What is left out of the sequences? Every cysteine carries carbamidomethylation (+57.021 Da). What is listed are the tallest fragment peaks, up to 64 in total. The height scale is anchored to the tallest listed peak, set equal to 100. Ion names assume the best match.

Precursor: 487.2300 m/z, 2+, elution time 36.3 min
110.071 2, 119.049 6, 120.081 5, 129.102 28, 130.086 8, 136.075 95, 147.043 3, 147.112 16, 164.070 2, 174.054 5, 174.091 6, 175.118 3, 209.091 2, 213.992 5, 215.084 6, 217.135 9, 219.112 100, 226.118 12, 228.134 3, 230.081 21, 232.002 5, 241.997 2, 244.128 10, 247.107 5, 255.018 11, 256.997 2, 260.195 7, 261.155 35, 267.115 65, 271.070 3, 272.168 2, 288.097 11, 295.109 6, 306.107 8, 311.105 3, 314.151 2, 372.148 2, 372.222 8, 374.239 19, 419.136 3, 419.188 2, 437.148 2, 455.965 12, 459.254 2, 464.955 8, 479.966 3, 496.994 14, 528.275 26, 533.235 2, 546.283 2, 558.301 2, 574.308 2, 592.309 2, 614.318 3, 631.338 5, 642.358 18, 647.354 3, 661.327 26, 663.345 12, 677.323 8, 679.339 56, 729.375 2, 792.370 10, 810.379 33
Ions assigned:
ion	m/z
imm Y	136.075
a2	267.115
y6	679.339
y2	261.155
y7	810.379
y1-H2O	129.102
y6-H2O	661.327
y1	147.112
y7-H2O	792.370
y2-NH3	244.128
y1-NH3	130.086
b2	295.109
y5	592.309
Match: YMSIMSNK (90%)
PTMs: none
Formula: C41H68N10O13S2
Theoretical neutral mass: 972.4409 Da
Cleavages seen: 5 of 7
From protein: Olfactory receptor 6C70 (OR6C70, A6NIJ9)
Residues: 130-137
Protein's organism: Homo sapiens
Observed mass: 972.445 Da
Order not shown by the fragments: I4-S6

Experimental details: Organism of origin: Homo sapiens. Digestion of the proteins employed trypsin. The technique used to fragment the peptides was HCD.